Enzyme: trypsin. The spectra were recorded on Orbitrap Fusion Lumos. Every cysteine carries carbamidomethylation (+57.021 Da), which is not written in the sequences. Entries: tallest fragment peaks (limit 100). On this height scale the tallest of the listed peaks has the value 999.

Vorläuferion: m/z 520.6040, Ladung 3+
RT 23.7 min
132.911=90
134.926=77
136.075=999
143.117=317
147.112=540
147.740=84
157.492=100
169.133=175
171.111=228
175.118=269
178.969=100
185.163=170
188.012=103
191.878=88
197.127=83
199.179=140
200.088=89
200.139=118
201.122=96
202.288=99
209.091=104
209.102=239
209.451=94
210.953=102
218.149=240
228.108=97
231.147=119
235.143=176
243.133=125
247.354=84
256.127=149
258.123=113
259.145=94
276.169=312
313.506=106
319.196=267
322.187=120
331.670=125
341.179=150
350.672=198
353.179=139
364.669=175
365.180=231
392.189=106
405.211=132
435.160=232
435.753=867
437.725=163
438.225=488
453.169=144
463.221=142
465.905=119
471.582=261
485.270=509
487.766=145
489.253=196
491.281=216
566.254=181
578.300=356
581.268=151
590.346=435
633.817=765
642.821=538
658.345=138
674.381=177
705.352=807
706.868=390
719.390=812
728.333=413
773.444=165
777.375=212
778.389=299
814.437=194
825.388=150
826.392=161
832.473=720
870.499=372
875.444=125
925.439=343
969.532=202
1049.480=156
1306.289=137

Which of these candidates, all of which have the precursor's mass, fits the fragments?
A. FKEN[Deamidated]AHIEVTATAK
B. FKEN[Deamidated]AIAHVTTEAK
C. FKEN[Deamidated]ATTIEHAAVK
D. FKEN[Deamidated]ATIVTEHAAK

Select A (FKEN[Deamidated]AHIEVTATAK). Matched b and y fragment ions: 16 for A, 9 for B, 8 for C and 9 for D.

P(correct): 95%
Marked peaks: 147.112 y1; 200.139 y2-H2O; 201.122 y2-NH3; 218.149 y2; 259.145 b2-NH3; 276.169 b2; 319.196 y3; 322.187 int AHI; 364.669 b6++; 405.211 b3; 453.169 int EN[Deamidated]AH; 471.582 y13+++; 485.270 y9++; 491.281 y5; 578.300 y11++; 590.346 y6; 633.817 y12-H2O++; 642.821 y12++; 706.868 y13++; 719.390 y7; 728.333 b6; 832.473 y8; 969.532 y9